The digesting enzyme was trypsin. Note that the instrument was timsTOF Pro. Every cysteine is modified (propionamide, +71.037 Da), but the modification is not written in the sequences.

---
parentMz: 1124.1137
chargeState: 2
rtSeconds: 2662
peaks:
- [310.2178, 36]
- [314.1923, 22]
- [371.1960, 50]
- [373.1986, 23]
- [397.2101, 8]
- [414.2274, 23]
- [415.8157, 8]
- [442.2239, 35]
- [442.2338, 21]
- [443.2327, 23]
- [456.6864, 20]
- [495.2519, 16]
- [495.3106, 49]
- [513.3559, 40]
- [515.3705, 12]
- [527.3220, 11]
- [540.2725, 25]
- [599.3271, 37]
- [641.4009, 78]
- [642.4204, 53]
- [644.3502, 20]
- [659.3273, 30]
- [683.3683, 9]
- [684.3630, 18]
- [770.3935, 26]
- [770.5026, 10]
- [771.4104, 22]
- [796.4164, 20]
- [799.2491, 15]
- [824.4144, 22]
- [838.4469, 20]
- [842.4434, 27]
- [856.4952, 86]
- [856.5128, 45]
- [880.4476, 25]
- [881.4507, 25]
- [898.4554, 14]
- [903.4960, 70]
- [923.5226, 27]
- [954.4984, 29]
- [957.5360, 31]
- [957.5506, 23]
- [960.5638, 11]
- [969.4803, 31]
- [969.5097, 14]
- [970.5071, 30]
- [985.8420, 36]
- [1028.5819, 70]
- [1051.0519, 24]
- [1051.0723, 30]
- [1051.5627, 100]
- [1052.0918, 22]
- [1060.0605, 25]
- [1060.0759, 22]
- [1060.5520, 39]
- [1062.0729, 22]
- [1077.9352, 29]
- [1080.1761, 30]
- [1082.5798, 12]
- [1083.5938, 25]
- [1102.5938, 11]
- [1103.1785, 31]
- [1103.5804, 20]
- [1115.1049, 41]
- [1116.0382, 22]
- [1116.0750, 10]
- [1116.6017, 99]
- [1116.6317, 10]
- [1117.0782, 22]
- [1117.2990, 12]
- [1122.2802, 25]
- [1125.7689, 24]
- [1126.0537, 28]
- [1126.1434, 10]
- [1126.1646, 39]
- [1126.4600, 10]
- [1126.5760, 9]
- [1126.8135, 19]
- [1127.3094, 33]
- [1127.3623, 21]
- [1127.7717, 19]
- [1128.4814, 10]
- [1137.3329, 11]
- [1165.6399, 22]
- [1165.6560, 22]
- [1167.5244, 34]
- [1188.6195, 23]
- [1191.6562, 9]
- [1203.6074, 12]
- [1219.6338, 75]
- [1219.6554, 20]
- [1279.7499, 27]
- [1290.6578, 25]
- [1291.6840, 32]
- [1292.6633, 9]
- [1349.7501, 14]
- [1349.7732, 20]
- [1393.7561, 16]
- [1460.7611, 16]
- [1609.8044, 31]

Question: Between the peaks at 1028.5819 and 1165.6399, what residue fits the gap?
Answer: The step is 137.0580; histidine (H) has residue mass 137.0589 and matches it.

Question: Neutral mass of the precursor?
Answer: The neutral mass is 2246.213 Da, from (m/z − 1.00728) × 2.

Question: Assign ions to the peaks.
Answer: y4 at 513.3559; y5 +Q at 641.4009; y7 +SQ at 856.4952; y8 +T at 957.5506; y9 +A at 1028.5819; y10 +H at 1165.6399; y12 +AL at 1349.7732; y16²⁺ at 903.4960; b4 at 371.1960; b5 +A at 442.2338; b7 +LQ at 683.3683; b8 +S at 770.3935; b9 +Q at 898.4554; b10 +A at 969.5097; b11 +L at 1082.5798; b12 +H at 1219.6338; b13 +A at 1290.6578; b20²⁺ at 1051.0519; y15-NH3²⁺ at 838.4469; b9-H2O at 880.4476; b9-NH3 at 881.4507; b15-H2O at 1460.7611; precursor-H2O²⁺ at 1115.1049; EALQ internal at 442.2239

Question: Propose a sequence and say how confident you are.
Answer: AAVEALQSQALHATSQQPLRK (prob. 99%)

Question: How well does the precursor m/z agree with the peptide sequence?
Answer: m/z (calc) = 1124.1138; error = -0.1 ppm.